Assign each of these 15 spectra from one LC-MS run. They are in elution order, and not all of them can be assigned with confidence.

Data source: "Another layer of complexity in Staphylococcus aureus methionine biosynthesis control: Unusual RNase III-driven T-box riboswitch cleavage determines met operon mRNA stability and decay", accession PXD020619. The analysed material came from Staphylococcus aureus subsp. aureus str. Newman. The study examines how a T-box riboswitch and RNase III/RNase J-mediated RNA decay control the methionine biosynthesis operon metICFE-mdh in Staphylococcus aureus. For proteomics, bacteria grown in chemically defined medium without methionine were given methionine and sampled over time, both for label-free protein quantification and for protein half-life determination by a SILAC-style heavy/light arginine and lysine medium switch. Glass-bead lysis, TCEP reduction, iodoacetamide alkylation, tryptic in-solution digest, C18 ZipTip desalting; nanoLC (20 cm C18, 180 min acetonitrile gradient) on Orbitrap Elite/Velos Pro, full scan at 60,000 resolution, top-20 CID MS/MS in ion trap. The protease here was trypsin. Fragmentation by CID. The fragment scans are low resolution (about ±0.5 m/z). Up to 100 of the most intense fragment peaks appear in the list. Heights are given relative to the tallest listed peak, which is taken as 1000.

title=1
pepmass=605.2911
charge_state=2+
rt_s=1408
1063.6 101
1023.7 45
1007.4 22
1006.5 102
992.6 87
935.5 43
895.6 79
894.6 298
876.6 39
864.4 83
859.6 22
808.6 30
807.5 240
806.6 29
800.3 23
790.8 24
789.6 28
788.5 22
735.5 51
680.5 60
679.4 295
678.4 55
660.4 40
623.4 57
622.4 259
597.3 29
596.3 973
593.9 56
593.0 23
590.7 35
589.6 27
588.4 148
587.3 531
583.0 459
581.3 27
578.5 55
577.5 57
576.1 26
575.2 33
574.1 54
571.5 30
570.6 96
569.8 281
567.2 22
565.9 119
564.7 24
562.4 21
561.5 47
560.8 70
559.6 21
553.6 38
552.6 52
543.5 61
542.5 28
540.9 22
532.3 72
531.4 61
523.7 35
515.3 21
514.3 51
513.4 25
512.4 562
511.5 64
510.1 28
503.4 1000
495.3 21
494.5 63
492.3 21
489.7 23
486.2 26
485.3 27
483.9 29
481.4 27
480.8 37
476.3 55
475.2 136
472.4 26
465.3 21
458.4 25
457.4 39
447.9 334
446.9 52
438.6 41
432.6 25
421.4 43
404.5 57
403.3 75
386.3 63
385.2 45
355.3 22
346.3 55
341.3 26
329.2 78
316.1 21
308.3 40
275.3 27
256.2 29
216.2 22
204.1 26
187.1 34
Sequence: ADESK[+57.0215]FEQAK (0.55) / ADESKFE[+57.0215]QAK (0.15)
The fragments leave the site open.
Fragment assignments (first sequence): y(3) at 346.3, y(4) at 475.2, y(5) at 622.4, y(6) at 807.5, y(7) at 894.6, y(7)^2+ at 447.9, y(8) at 1023.7, y(8)^2+ at 512.4, y(9)^2+ at 569.8, b(2) at 187.1, b(3) at 316.1, b(4) at 403.3, b(6) at 735.5, b(7) at 864.4, b(8) at 992.6, b(9) at 1063.6, y(7)-H2O at 876.6, y(8)-NH3 at 1006.5, y(8)-H2O^2+ at 503.4, b(4)-H2O at 385.2, parent-H2O^2+ at 596.3, y(4) isotope at 476.3, y(5) isotope at 623.4, y(6) isotope at 808.6, y(7) isotope at 895.6, y(8)-NH3 isotope at 1007.4

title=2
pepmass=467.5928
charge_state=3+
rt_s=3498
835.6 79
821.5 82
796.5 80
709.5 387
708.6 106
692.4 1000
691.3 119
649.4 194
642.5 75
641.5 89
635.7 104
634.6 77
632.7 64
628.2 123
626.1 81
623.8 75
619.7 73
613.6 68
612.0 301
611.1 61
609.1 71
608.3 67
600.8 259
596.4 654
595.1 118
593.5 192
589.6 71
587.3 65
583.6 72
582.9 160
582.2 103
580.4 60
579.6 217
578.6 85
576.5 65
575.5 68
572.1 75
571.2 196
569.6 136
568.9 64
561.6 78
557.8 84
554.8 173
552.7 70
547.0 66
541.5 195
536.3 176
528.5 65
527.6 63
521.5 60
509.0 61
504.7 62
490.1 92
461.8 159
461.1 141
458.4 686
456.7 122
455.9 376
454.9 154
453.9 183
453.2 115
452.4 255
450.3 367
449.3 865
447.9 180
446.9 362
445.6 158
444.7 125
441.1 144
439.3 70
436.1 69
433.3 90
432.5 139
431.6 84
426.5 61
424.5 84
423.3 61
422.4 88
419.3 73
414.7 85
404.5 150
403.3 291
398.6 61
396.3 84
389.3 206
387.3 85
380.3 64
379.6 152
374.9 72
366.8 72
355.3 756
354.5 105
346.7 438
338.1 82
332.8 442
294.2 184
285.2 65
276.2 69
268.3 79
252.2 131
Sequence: GHEIVGVIENTPK[+8.0142] (0.95)
Explained intensity: 24%
Species: Staphylococcus aureus
Fragment assignments: y(2) at 252.2, y(5) at 596.4, y(6) at 709.5, y(6)^2+ at 355.3, b(5) at 536.3, b(7) at 692.4, b(7)^2+ at 346.7, b(8)^2+ at 403.3

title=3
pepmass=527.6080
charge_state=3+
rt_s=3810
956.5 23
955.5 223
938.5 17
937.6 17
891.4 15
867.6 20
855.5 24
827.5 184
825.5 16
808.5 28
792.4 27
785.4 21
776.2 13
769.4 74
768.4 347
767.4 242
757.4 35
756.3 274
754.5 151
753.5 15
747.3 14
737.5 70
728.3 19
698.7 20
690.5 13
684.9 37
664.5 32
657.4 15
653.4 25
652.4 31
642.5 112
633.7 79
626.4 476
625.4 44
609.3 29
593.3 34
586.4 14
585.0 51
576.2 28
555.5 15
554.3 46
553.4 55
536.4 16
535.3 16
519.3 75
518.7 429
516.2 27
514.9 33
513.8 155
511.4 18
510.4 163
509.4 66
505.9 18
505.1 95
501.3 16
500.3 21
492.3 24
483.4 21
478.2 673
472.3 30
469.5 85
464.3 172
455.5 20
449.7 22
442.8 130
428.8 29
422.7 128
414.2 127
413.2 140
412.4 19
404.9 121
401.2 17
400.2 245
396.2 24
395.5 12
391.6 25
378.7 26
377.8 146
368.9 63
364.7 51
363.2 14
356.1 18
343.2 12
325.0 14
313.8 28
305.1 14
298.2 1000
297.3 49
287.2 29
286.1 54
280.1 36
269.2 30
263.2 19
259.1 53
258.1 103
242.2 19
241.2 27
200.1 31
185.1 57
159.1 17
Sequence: AVHDLGYAQVNDIR[+10.0083] (0.99)
Explained intensity: 50%
Species: Staphylococcus aureus
Fragment assignments: y(1) at 185.1, y(2) at 298.2, y(3) at 413.2, y(5) at 626.4, y(6) at 754.5, y(6)^2+ at 377.8, y(7) at 825.5, b(6) at 593.3, b(7) at 756.3, b(8) at 827.5, b(9) at 955.5, b(9)^2+ at 478.2, b(12)^2+ at 642.5, y(3)-NH3 at 396.2, y(5)-NH3 at 609.3, b(9)-H2O^2+ at 469.5, b(10)-H2O^2+ at 518.7, b(7) isotope at 757.4, b(9) isotope at 956.5

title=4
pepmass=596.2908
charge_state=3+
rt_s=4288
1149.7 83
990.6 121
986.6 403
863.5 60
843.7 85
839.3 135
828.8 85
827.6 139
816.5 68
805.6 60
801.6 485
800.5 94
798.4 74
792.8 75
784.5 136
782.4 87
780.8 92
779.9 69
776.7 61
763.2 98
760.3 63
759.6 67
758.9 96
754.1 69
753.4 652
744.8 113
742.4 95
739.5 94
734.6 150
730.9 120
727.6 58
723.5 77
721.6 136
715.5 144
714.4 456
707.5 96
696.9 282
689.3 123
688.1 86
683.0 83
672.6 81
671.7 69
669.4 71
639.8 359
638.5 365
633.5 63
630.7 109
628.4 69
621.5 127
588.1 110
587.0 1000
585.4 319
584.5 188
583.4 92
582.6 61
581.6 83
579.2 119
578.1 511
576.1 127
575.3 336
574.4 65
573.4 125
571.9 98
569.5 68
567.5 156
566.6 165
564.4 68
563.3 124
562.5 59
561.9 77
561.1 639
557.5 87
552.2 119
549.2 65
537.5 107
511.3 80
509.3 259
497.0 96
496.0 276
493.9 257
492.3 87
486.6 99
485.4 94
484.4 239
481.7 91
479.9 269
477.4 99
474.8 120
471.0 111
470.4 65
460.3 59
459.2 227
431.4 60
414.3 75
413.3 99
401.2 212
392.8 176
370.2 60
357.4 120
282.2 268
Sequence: AMNHITGGGFYENIPR[+10.0083] (0.99)
Explained intensity: 26%
Species: Staphylococcus aureus
Fragment assignments: y(2) at 282.2, y(4) at 509.3, y(5) at 638.5, y(6) at 801.6, b(8) at 782.4, b(10) at 986.6, b(10)^2+ at 493.9, b(11) at 1149.7, b(11)^2+ at 575.3, b(12)^2+ at 639.8, b(13)^2+ at 696.9, b(14)^2+ at 753.4, y(5)-NH3 at 621.5, b(7)-H2O at 707.5

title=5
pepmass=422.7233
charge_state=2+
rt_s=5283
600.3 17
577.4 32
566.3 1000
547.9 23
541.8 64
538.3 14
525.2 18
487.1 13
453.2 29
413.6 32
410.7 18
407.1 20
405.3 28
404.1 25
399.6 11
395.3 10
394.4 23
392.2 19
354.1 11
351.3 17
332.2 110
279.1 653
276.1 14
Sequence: unidentified

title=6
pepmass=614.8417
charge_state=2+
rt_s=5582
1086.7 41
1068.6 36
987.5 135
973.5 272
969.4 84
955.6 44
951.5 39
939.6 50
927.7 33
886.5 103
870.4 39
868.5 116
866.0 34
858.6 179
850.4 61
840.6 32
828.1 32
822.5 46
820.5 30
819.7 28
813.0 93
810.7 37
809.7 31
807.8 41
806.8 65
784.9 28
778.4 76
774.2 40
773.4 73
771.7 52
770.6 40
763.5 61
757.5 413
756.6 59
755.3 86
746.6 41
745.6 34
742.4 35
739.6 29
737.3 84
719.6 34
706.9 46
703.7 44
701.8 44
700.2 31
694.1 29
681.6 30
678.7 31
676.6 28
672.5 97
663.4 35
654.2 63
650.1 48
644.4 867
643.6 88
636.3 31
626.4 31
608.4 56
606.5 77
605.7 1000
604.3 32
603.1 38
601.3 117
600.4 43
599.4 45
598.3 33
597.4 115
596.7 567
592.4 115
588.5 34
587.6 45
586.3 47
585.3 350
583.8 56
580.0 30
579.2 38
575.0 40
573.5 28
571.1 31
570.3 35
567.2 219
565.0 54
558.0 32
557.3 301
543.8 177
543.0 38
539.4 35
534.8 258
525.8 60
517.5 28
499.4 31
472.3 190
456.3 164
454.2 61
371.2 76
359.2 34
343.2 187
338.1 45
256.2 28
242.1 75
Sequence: AAIDTLSTLTGR[+10.0083] (0.99)
Explained intensity: 56%
Species: Staphylococcus aureus
Fragment assignments: y(2) at 242.1, y(3) at 343.2, y(4) at 456.3, y(5) at 557.3, y(6) at 644.4, y(7) at 757.5, y(8) at 858.6, y(9) at 973.5, y(10)^2+ at 543.8, b(3) at 256.2, b(4) at 371.2, b(5) at 472.3, b(6) at 585.3, b(7) at 672.5, b(8) at 773.4, b(9) at 886.5, b(10) at 987.5, y(6)-H2O at 626.4, y(9)-H2O at 955.6, y(10)-H2O at 1068.6, y(10)-H2O^2+ at 534.8, b(5)-H2O at 454.2, b(9)-H2O at 868.5, parent-H2O^2+ at 605.7, b(6) isotope at 586.3

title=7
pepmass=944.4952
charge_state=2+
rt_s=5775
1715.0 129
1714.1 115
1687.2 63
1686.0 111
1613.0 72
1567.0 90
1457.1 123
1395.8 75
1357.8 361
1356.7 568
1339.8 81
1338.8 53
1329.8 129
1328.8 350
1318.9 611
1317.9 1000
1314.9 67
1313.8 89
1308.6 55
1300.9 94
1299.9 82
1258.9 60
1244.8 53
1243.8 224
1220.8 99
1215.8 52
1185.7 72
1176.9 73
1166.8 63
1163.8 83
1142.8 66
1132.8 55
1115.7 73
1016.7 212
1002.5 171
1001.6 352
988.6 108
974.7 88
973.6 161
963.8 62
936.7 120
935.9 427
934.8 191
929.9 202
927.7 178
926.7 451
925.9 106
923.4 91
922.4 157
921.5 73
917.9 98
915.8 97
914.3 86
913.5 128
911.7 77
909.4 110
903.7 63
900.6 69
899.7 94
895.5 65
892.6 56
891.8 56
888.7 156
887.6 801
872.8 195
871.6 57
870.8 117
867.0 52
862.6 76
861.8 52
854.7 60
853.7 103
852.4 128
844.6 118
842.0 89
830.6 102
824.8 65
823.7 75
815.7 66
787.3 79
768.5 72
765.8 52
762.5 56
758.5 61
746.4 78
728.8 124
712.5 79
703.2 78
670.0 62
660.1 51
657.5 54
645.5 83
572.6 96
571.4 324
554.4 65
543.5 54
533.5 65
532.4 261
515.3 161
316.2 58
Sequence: [+57.0215]-SGGGVRPGFEGGQLPLFR (0.55)
Fragment assignments: y(4) at 532.4, y(5) at 645.5, y(7) at 830.6, y(8) at 887.6, y(9) at 1016.7, y(10) at 1163.8, y(11) at 1220.8, y(12) at 1317.9, y(14)^2+ at 787.3, y(15)^2+ at 815.7, y(17)^2+ at 872.8, b(4) at 316.2, b(6) at 571.4, b(10) at 1001.6, b(12) at 1115.7, b(13) at 1243.8, b(14) at 1356.7, b(16) at 1567.0, b(17) at 1714.1, y(4)-NH3 at 515.3, y(15)-NH3 at 1613.0, b(6)-NH3 at 554.4, b(14)-H2O at 1338.8, b(14)-NH3 at 1339.8, a(6) at 543.5, a(10) at 973.6, a(14) at 1328.8, a(17) at 1686.0, parent-H2O^2+ at 935.9, y(4) isotope at 533.5, b(6) isotope at 572.6, y(8) isotope at 888.7, b(10) isotope at 1002.5, b(13) isotope at 1244.8, y(12) isotope at 1318.9, b(14) isotope at 1357.8, b(17) isotope at 1715.0

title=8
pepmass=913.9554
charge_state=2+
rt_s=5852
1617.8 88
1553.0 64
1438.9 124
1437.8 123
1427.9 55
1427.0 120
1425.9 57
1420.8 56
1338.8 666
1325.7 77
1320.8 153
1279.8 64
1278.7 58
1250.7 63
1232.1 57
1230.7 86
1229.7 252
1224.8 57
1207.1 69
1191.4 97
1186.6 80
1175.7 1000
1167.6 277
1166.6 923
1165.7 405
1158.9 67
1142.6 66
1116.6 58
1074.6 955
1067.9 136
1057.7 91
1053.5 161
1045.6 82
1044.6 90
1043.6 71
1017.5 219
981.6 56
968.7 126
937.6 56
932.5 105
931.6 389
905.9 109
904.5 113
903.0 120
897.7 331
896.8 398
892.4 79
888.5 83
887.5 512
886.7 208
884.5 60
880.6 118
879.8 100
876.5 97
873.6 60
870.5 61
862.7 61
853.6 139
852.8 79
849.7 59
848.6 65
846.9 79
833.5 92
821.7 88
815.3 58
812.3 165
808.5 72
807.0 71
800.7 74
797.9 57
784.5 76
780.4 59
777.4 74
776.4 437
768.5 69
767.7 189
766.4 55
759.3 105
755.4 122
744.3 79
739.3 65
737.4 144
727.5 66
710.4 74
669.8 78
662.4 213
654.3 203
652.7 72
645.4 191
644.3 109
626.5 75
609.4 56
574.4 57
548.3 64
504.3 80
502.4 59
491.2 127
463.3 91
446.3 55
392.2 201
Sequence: NTSVFIPSDVASYQYK[+8.0142] (0.65)
Fragment assignments: y(3) at 446.3, y(4) at 609.4, y(6) at 767.7, y(8) at 981.6, y(8)^2+ at 491.2, y(10) at 1165.7, y(11) at 1278.7, y(12) at 1425.9, b(6) at 662.4, b(7) at 759.3, b(6)-H2O at 644.3, b(6)-NH3 at 645.4, b(10)-NH3 at 1043.6

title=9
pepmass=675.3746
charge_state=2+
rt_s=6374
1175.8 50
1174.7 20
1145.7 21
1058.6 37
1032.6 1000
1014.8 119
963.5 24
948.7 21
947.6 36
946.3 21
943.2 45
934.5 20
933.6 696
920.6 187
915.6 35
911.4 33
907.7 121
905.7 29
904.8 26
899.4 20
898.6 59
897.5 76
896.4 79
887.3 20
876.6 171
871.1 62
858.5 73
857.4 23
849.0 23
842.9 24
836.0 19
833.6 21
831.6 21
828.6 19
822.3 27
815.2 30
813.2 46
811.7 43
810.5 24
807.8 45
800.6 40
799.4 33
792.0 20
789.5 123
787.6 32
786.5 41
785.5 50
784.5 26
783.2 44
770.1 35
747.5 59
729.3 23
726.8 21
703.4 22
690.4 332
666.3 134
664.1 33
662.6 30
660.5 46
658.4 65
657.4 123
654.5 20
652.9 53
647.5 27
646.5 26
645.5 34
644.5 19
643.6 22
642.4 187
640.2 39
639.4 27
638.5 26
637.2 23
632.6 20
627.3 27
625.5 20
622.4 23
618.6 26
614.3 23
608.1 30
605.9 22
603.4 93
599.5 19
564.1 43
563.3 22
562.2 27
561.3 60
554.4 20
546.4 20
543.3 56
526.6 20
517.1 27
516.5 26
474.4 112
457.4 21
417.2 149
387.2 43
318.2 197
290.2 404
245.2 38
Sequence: [+57.0215]-FIVGSVSESIVR (0.85)
Explained intensity: 59%
Species: Staphylococcus aureus
Fragment assignments: y(5) at 603.4, y(6) at 690.4, y(7) at 789.5, y(8) at 876.6, y(9) at 933.6, y(10) at 1032.6, y(11) at 1145.7, b(2) at 318.2, b(3) at 417.2, b(5) at 561.3, b(6) at 660.5, b(7) at 747.5, b(9) at 963.5, b(11) at 1175.8, y(9)-H2O at 915.6, b(5)-H2O at 543.3, b(6)-H2O at 642.4, b(10)-H2O at 1058.6, a(2) at 290.2, y(4) or b(4) at 474.4, parent-H2O^2+ at 666.3, b(5) isotope at 562.2, b(6)-H2O isotope at 643.6, y(9) isotope at 934.5

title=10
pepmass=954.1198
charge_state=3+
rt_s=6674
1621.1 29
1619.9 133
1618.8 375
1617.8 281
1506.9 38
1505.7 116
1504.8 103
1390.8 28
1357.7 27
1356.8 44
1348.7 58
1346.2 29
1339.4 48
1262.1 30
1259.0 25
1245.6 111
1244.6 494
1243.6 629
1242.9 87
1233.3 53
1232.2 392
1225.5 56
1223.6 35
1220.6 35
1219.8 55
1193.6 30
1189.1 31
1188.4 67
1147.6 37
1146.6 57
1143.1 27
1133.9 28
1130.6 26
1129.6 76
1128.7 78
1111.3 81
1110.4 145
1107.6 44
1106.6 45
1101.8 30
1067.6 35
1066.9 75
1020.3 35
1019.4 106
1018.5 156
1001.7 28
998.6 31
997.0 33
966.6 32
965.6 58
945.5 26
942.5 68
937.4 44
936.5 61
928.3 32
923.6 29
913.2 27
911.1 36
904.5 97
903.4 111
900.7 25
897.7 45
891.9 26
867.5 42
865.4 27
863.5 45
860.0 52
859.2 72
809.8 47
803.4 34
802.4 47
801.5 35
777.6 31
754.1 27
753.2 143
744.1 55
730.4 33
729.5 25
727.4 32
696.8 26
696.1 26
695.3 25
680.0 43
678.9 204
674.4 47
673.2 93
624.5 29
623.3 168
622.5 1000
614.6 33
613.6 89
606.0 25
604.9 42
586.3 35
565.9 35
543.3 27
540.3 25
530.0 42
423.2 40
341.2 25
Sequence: GLDISGVSHVYNFDIPQDTESYTHR[+10.0083] (0.99)
Explained intensity: 44%
Species: Staphylococcus aureus
Fragment assignments: y(3) at 423.2, y(4) at 586.3, y(5) at 673.2, y(6) at 802.4, y(7) at 903.4, y(8) at 1018.5, y(9) at 1146.6, y(10) at 1243.6, y(11) at 1356.8, y(11)^2+ at 678.9, y(13) at 1618.8, y(18)^2+ at 1110.4, b(6) at 543.3, b(8) at 729.5, b(10) at 965.6, b(14) at 1504.8, b(14)^2+ at 753.2, b(15) at 1617.8, b(22)^2+ at 1219.8, y(5) isotope at 674.4, b(10) isotope at 966.6, y(8) isotope at 1019.4, y(9) isotope at 1147.6, y(10) isotope at 1244.6, y(11) isotope at 1357.7, b(14) isotope at 1505.7, y(13) isotope at 1619.9

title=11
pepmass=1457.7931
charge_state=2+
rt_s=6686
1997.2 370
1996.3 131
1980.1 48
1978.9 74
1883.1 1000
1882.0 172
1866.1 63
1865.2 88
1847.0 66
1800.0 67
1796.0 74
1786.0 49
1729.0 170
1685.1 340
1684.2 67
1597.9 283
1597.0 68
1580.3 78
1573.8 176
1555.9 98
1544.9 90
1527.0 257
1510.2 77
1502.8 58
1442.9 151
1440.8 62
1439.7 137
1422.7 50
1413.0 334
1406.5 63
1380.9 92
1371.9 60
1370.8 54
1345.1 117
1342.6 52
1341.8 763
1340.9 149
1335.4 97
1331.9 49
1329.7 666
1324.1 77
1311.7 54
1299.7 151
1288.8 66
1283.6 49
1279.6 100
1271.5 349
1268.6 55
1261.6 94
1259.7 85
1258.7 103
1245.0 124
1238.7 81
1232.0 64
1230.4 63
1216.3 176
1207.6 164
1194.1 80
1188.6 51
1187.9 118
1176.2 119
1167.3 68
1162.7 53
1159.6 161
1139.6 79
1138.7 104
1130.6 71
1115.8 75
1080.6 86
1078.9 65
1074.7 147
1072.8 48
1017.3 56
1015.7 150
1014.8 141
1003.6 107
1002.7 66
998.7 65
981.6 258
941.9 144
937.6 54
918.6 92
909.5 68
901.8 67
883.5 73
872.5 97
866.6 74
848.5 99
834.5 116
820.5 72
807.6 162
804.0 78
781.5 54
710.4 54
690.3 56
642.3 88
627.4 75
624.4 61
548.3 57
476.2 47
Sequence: IIEQIGTYNPTSANAPEIK[+8.0142]VDEALALK[+8.0142] (0.99)
Explained intensity: 45%
Species: Staphylococcus aureus
Fragment assignments: y(8) at 866.6, y(9) at 1002.7, y(10) at 1115.8, y(11) at 1245.0, y(12) at 1341.8, y(13) at 1413.0, y(14) at 1527.0, y(15) at 1597.9, y(16) at 1685.1, y(17) at 1786.0, y(18) at 1883.1, y(19) at 1997.2, y(20)^2+ at 1080.6, y(23)^2+ at 1216.3, y(25)^2+ at 1345.1, b(8) at 918.6, b(14) at 1502.8, b(15) at 1573.8, b(17) at 1800.0, b(20)^2+ at 1074.7, b(26)^2+ at 1380.9, y(8)-H2O at 848.5, y(24)-H2O^2+ at 1271.5, b(9)-NH3 at 1015.7, b(12)-H2O at 1299.7, b(13)-H2O at 1370.8, b(15)-H2O at 1555.9

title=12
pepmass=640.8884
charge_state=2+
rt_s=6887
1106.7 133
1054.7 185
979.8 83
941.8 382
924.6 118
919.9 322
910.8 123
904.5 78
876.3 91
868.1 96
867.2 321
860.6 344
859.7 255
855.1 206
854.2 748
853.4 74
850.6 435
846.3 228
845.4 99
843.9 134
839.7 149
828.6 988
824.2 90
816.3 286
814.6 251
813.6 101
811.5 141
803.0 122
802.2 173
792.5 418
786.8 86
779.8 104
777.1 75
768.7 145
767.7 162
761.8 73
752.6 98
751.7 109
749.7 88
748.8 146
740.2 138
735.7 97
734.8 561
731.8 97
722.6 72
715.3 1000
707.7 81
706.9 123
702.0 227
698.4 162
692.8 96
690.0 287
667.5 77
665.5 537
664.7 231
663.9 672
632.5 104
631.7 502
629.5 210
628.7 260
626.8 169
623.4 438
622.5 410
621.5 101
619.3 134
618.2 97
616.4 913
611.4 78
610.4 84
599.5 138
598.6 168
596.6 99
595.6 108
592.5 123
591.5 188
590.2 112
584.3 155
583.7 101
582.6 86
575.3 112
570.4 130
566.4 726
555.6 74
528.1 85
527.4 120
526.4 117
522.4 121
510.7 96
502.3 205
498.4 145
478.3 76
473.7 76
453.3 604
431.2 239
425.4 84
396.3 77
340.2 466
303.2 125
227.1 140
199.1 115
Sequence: [+26.0157]-TVLILVNAQQR (0.90)
Explained intensity: 36%
Species: Staphylococcus aureus
Fragment assignments: y(2) at 303.2, y(3) at 431.2, y(4) at 502.3, y(5) at 616.4, y(6) at 715.3, y(7) at 828.6, y(8) at 941.8, y(9) at 1054.7, y(9)^2+ at 528.1, b(2) at 227.1, b(3) at 340.2, b(4) at 453.3, b(5) at 566.4, b(6) at 665.5, b(8) at 850.6, b(10) at 1106.7, a(2) at 199.1, parent-H2O^2+ at 631.7

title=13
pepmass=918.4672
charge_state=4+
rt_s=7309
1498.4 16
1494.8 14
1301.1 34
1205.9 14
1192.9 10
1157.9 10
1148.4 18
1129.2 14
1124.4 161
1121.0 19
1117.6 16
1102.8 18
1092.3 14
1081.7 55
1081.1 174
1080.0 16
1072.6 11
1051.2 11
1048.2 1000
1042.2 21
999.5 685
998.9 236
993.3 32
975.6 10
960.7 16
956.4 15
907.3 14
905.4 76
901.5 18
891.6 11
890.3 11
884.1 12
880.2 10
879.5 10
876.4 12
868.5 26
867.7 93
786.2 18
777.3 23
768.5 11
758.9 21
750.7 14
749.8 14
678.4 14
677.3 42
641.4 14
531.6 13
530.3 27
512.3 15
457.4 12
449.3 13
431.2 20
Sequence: SDVEVFPIALGTNAVGGHNLYPNLDEEQGK[+8.0142]DVVR[+10.0083] (0.90)
Explained intensity: 59%
Species: Staphylococcus aureus
Fragment assignments: y(13)^2+ at 758.9, y(24)^2+ at 1301.1, y(24)^3+ at 867.7, y(25)^3+ at 905.4, y(28)^3+ at 998.9, y(29)^3+ at 1048.2, y(30)^3+ at 1081.1, b(5) at 530.3, b(6) at 677.3, y(31)^3+ or b(32)-NH3^3+ at 1124.4, b(6) isotope at 678.4

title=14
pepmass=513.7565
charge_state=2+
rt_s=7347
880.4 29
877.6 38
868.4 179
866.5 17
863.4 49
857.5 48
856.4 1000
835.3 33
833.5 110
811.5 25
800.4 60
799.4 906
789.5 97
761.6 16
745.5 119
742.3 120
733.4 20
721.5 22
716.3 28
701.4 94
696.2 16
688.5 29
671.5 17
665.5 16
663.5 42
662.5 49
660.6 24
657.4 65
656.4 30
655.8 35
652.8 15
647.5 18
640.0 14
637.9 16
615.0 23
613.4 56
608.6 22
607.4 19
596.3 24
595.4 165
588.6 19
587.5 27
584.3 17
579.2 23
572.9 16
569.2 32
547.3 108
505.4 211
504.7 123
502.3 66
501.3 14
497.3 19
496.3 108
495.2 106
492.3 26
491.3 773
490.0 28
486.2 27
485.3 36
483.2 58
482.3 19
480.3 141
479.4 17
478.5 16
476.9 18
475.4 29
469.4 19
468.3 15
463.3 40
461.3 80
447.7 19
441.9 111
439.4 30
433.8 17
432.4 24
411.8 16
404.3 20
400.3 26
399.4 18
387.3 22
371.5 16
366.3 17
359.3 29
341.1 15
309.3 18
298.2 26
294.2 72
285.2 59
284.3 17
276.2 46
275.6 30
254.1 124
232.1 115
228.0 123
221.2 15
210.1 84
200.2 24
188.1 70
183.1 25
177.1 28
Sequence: [+57.0215]-LGGFDWFK (0.85)
Explained intensity: 43%
Species: Staphylococcus aureus
Fragment assignments: y(2) at 294.2, y(3) at 480.3, y(4) at 595.4, y(4)^2+ at 298.2, y(5) at 742.3, y(6) at 799.4, y(7) at 856.4, b(3) at 285.2, b(5) at 547.3, b(7) at 880.4, y(2)-H2O at 276.2, y(3)-NH3 at 463.3, b(2)-H2O at 210.1, a(2) at 200.2, parent-H2O^2+ at 504.7, y(4) isotope at 596.3, y(6) isotope at 800.4, y(7) isotope at 857.5

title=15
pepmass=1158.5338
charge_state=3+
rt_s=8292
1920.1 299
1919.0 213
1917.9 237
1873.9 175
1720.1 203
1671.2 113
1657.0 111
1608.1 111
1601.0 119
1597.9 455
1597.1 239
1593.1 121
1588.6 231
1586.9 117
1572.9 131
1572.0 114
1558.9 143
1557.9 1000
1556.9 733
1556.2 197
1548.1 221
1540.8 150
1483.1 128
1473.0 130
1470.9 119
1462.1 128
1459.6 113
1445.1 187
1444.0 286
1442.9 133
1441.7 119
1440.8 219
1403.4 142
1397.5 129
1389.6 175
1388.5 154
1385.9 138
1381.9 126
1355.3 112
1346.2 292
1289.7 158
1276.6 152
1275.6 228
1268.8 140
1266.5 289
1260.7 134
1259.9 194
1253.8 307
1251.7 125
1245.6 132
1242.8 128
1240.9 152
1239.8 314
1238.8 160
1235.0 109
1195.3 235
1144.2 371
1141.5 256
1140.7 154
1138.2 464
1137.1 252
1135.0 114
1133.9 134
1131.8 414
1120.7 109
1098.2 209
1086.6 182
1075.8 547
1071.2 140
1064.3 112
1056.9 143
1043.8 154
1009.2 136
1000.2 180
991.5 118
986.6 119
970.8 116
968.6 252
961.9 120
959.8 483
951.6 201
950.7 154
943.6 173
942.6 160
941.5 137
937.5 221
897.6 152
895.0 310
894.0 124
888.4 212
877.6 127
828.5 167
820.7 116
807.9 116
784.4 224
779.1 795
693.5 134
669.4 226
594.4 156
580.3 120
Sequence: MQGYNVLHPMGWDAFGLPAEQYALDTGNDPR[+10.0083] (0.99)
Explained intensity: 31%
Species: Staphylococcus aureus
Fragment assignments: y(6) at 669.4, y(7) at 784.4, y(8) at 897.6, y(9) at 968.6, y(10) at 1131.8, y(11) at 1259.9, y(13) at 1459.6, y(14) at 1556.9, y(14)^2+ at 779.1, y(17) at 1873.9, y(17)^2+ at 937.5, y(23)^2+ at 1266.5, y(26)^2+ at 1440.8, y(29)^2+ at 1608.1, b(5) at 594.4, b(6) at 693.5, b(8) at 943.6, b(17) at 1917.9, b(17)^2+ at 959.8, b(19)^2+ at 1043.8, b(22)^2+ at 1253.8, b(25)^2+ at 1403.4, b(29)^2+ at 1597.1, b(17) isotope at 1919.0